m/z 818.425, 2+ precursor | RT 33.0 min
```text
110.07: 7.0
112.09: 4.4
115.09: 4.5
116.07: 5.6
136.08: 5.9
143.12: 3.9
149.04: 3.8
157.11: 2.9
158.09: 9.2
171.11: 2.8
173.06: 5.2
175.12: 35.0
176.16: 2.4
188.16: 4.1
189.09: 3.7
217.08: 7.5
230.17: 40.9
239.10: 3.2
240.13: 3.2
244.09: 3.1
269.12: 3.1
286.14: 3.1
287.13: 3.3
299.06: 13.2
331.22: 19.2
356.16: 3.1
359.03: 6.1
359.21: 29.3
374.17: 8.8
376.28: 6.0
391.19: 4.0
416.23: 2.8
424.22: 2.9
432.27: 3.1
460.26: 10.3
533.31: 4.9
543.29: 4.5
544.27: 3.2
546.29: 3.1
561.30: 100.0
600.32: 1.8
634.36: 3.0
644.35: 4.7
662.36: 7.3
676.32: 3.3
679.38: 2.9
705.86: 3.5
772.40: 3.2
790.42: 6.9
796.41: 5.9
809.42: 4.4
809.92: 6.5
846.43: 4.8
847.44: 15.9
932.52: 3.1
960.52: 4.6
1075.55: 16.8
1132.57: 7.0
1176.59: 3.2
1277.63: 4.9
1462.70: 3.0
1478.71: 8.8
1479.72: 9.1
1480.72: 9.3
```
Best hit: [TMT6plex]-ETTTQGLDGLSER
Match confidence: 0.99
Chemical formula: C64[13C]4H115N18[15N]O27
Monoisotopic mass: 1634.8314 Da
Neutral mass: 1634.835 Da
Termini: one end was not made by the enzyme
Order not shown by the fragments: S11-E12
Ions assigned:
  175.12 y1
  391.19 y3
  676.32 y6
  846.43 y8
  1176.59 y11
  1277.63 y12
  359.21 b1
  460.26 b2
  662.36 b4
  790.42 b5
  847.44 b6
  960.52 b7
  1075.55 b8
  1132.57 b9
  157.11 y1-H2O
  158.09 y1-NH3
  287.13 y2-NH3
  374.17 y3-NH3
  544.27 y5-NH3
  543.29 b3-H2O
  644.35 b4-H2O
  772.40 b5-H2O
  331.22 a1
  432.27 a2
  533.31 a3
  634.36 a4
  932.52 a7
  809.42 parent-H2O^2
  143.12 int. GL-CO
  171.11 int. GL
  173.06 int. DG
  189.09 int. SE-CO
  217.08 int. SE
  286.14 int. GLD
  112.09 imm(R-NH3)
  230.17 intact tag
  809.92 parent-H2O^2 iso1

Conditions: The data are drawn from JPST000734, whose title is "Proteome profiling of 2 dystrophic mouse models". Sample from Mus musculus. Conditions of this sample: strain: C57BL/6 background; material: tibialis anterior muscle; health: mixed: healthy and Duchenne muscular dystrophy models; time: 80 weeks of age; multiplexed genotypes: wild type, mdx, mdx52 (3 mice each); fraction: IEF fraction 21. Proteins were subjected to digestion with trypsin. Acquisition details: instrument Q Exactive, fragmentation HCD.